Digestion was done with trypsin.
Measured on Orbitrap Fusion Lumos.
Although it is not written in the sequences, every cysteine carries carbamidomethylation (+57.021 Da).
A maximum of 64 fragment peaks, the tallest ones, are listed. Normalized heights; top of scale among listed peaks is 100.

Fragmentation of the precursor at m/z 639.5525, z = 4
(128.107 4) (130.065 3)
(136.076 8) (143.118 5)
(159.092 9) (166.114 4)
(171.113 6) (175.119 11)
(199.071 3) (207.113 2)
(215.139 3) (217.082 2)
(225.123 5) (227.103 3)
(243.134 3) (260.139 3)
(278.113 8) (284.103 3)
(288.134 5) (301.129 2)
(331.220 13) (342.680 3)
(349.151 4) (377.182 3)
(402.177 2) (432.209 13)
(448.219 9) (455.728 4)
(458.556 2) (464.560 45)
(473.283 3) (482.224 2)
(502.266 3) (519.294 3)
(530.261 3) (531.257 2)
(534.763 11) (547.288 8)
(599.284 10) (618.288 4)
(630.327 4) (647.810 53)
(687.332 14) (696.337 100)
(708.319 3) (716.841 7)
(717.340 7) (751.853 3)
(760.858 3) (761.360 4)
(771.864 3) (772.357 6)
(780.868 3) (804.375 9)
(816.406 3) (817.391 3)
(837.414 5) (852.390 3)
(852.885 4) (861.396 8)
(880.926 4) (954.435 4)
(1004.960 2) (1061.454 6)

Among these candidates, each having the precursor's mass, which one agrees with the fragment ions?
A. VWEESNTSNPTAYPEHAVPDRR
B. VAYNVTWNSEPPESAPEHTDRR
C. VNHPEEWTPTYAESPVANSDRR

Candidate B. b and y ion matches: 3 for A, 19 for B and 3 for C.

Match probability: 99%
Annotation:
136.076: Imm-Y
143.118: a2
159.092: Imm-W
166.114: y2^2
171.113: b2
175.119: y1
199.071: int. SE-H2O
217.082: int. SE
227.103: int. EP
260.139: int. TW-CO
278.113: int. YN
288.134: int. TW
301.129: int. WN
331.220: y2
342.680: y5^2
349.151: int. AYN
377.182: int. YNV
402.177: int. TWN
432.209: y11^3
448.219: b4
455.728: y7^2
464.560: y12^3
482.224: int. PPESA
519.294: a5
530.261: b5-NH3
534.763: y9^2
547.288: b5
599.284: y10^2
630.327: b6-H2O
647.810: y11^2
687.332: y12-H2O^2
696.337: y12^2
751.853: y13-H2O^2
760.858: y13^2
761.360: y13^2 isotope
804.375: y14^2
816.406: b7-H2O
817.391: b7-NH3
852.390: y15-H2O^2
852.885: y15-NH3^2
861.396: y15^2
954.435: y16^2
1004.960: b18^2